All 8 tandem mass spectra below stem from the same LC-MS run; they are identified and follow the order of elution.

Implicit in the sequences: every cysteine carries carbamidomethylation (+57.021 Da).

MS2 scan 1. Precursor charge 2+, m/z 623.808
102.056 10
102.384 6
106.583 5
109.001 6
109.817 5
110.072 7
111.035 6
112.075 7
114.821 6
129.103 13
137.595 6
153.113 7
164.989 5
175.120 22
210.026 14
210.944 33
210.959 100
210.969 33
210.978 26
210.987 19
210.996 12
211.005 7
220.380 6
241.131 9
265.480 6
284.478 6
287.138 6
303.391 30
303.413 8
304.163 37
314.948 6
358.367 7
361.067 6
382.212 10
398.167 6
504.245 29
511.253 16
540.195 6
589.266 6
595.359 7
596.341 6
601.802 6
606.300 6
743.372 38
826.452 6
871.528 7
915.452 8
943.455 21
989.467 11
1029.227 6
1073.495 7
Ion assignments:
  743.372 b6
  304.163 y2
  504.245 y4
  175.120 y1
  943.455 b8
  989.467 y8
  102.056 E immonium
  241.131 b2-17
  287.138 y2-17
Assignment: TREQLDAEER (90%)

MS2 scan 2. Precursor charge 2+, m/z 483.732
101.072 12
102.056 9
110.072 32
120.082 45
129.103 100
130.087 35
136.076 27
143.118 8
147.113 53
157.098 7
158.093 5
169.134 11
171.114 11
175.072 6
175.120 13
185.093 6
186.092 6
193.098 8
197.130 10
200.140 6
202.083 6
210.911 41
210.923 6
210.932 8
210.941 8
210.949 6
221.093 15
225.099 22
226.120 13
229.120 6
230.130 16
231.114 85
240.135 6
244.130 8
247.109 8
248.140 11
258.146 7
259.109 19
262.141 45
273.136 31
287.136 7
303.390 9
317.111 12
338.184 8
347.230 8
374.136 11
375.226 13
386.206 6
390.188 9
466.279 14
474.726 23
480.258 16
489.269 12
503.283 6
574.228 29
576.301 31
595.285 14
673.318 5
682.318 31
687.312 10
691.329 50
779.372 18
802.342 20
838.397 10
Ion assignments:
  129.103 y1-18
  147.113 y1
  691.329 y6
  262.141 y2
  120.082 F immonium
  130.087 y1-17
  576.301 y5
  574.228 b5-18
  474.726 precursor-18^2
  802.342 b7-18
  259.109 b2-17
  375.226 y3
  101.072 a1
  317.111 internal DSN
  489.269 y4
  248.140 a2
  374.136 b3-17
  687.312 b6-18
  838.397 y7
  244.130 y2-18
  673.318 y6-18
Assignment: QFDSNIDK (99%)

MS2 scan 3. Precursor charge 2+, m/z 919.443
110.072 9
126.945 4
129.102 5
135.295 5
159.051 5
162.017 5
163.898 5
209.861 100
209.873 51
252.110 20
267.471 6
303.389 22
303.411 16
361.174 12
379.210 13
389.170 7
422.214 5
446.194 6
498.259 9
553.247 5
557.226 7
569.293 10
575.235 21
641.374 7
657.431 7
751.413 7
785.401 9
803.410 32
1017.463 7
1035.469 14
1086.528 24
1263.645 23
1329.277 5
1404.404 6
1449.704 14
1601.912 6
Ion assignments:
  803.410 y7
  1263.645 y11
  575.235 b6
  252.110 b3
  1035.469 b10
  1449.704 y13
  361.174 a4
  569.293 y5
  110.072 H immonium
  785.401 y7-18
  498.259 y4
  389.170 b4
  557.226 b6-18
  1017.463 b10-18
  446.194 b5
  129.102 y1-18
Assignment: GGHHGEPYTVPHASTYK (90%)

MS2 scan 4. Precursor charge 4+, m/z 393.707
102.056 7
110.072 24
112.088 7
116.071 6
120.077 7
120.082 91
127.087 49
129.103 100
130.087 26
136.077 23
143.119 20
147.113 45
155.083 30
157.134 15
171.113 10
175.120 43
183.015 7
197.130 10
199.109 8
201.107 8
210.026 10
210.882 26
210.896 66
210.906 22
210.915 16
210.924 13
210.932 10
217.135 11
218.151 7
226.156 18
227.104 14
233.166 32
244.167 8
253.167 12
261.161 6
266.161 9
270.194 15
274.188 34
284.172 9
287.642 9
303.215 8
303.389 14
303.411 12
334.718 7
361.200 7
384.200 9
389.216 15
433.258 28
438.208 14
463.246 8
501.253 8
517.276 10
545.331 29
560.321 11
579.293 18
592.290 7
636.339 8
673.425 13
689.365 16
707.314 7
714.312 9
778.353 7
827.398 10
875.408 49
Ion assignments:
  120.082 F immonium
  875.408 y7
  127.087 a2
  175.120 y1
  155.083 b2
  579.293 y10^2
  389.216 b8-17^2
  438.208 y7^2
  287.642 y4-18^2
  463.246 y3
  303.215 y2
  592.290 y4
  102.056 E immonium
  707.314 y5
  778.353 y6
  112.088 R-17 immonium
Assignment: GPFLGPKPADECKR (99%)

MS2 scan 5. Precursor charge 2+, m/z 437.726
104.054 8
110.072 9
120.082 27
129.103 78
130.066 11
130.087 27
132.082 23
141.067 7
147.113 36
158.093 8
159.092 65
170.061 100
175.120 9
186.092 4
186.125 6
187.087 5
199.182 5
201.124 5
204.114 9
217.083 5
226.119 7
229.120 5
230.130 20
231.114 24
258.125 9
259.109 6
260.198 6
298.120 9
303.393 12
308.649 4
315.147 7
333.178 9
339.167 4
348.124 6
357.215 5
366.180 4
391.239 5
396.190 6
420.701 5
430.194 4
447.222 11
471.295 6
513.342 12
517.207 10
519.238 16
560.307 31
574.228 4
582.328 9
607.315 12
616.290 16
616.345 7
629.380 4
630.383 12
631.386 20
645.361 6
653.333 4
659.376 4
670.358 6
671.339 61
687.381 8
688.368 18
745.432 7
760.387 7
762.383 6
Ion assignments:
  129.103 y1-18
  159.092 W immonium
  671.339 y6-17
  147.113 y1
  560.307 y5
  130.087 y1-17
  688.368 y6
  447.222 y4
  333.178 y3
  298.120 b2-17
  315.147 b2
  670.358 y6-18
  430.194 y4-17
Assignment: WQLNGEK (99%)

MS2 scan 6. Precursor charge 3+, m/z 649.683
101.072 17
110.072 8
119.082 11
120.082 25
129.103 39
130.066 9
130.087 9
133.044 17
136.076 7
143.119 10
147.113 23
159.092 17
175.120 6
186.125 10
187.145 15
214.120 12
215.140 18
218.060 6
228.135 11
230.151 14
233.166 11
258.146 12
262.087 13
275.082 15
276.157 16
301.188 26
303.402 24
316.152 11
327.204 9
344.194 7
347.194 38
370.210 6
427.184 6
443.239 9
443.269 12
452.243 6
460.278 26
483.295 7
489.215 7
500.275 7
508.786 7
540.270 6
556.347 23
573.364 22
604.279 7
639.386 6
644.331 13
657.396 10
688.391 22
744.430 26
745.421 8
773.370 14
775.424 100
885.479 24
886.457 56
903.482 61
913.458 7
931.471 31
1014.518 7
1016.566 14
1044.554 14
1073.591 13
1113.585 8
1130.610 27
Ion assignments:
  775.424 y7
  903.482 y8
  886.457 y8-17
  129.103 y1-18
  347.194 y3
  931.471 b9
  1130.610 y11
  460.278 y4
  885.479 y8-18
  147.113 y1
  556.347 b5
  688.391 y6
  573.364 y5
  215.140 internal LT
  133.044 C(cam) immonium
  101.072 Q immonium
  276.157 y2
  275.082 internal CGG
  187.145 internal LT-28
  230.151 b2
  1044.554 b10
  1016.566 y9
  1073.591 y10
  262.087 internal TC
  214.120 internal NV
  258.146 y2-18
  316.152 internal SDL
  228.135 internal GGL
  186.125 internal NV-28
  657.396 b6
  327.204 internal NVL
  130.087 y1-17
  443.239 y8-18^2
  1113.585 y11-17
  913.458 b9-18
  344.194 b3
  500.275 y9-17^2
  508.786 y9^2
  639.386 b6-18
  452.243 y8^2
  218.060 internal CG
Assignment: TKNVLTCGGLQSDLLAEK (99%)

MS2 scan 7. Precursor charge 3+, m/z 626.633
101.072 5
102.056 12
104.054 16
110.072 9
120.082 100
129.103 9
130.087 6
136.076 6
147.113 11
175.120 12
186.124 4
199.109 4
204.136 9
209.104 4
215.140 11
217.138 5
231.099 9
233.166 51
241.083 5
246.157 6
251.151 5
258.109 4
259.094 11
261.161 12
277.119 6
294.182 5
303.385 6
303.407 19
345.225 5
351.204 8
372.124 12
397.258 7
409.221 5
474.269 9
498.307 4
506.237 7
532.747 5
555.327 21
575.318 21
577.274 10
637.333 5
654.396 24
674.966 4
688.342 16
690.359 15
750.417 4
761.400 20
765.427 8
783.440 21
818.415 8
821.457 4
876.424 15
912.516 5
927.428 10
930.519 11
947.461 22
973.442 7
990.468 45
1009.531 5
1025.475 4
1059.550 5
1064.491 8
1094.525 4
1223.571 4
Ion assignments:
  120.082 F immonium
  575.318 y5-18
  688.342 y12^2
  104.054 M immonium
  102.056 a1
  372.124 b3-18
  259.094 b2
  147.113 y1
  927.428 y8
  110.072 H immonium
  231.099 a2
  129.103 y1-18
  204.136 y2
  1064.491 y9
  351.204 y3
  130.087 y1-17
  532.747 y9^2
  241.083 b2-18
  186.124 y2-18
Assignment: EEMLPTIHSCSEIFGK (90%)

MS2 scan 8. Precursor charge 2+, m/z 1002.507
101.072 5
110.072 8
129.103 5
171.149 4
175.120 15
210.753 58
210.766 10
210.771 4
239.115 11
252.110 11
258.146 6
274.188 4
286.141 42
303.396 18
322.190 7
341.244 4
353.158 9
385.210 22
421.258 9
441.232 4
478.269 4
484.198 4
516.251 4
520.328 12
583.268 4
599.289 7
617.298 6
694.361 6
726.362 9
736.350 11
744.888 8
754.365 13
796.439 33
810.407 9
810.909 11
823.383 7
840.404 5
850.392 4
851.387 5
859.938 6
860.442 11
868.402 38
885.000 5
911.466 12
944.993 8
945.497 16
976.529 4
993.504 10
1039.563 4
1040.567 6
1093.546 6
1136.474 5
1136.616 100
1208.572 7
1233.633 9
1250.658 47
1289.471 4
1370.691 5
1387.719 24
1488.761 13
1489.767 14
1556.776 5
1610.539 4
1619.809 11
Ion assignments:
  1136.616 y9
  1250.658 y10
  286.141 b3
  868.402 b8
  796.439 y6
  1387.719 y11
  385.210 b4
  945.497 y16^2 iso1
  175.120 y1
  1489.767 y12 iso1
  1488.761 y12
  754.365 b7
  520.328 y4
  911.466 y7
  810.909 y13^2 iso1
  1619.809 y13
  860.442 y14^2 iso1
  252.110 internal HN
  239.115 internal TH
  736.350 b7-18
  993.504 precursor-18^2
  1233.633 y10-17
  726.362 a7
  353.158 internal THN
  421.258 y3
  810.407 y13^2
  944.993 y16^2
  110.072 H immonium
  744.888 y12^2
  322.190 y2
  1208.572 b11
  599.289 b6-18
  258.146 a3
  1093.546 b10
  617.298 b6
  694.361 y11^2
  859.938 y14^2
  1370.691 y11-17
  840.404 a8
  484.198 internal MTHN
  1039.563 y8
  516.251 b5
  850.392 b8-18
Assignment: DGLVMTHNPKDFEVVFR (99%)

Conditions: The sample was taken from Drosophila melanogaster. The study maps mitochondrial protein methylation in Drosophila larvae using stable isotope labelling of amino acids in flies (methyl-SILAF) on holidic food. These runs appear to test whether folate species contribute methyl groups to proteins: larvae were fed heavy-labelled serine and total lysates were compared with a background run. Proteolysis: trypsin. The fragmentation method was HCD.